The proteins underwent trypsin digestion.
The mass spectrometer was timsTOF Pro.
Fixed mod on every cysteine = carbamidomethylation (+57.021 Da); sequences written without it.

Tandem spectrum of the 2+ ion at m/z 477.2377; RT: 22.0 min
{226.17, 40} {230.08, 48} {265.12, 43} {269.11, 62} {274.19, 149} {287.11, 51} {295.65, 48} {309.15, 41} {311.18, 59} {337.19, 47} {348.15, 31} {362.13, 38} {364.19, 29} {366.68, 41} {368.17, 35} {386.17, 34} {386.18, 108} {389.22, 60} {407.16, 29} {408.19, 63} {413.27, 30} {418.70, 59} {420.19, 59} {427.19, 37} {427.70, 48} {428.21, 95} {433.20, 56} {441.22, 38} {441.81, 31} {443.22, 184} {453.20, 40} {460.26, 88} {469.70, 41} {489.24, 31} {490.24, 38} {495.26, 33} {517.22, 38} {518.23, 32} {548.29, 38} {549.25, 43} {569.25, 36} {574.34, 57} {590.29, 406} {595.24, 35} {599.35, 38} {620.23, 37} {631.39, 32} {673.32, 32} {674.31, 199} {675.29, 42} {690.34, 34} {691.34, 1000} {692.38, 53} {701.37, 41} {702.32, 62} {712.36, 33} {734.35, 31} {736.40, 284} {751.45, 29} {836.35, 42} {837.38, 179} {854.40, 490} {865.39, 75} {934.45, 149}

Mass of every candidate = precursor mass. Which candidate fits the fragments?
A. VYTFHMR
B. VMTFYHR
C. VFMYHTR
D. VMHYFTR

A

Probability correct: 95%
Ion assignments: 265.12 is int(YT); 295.65 is y4(2+); 364.19 is b3; 368.17 is int(TFH-18); 386.18 is int(TFH); 418.70 is y6-18(2+); 427.70 is y6(2+); 443.22 is y3; 590.29 is y4; 673.32 is y5-18; 674.31 is y5-17; 691.34 is y5; 837.38 is y6-17; 854.40 is y6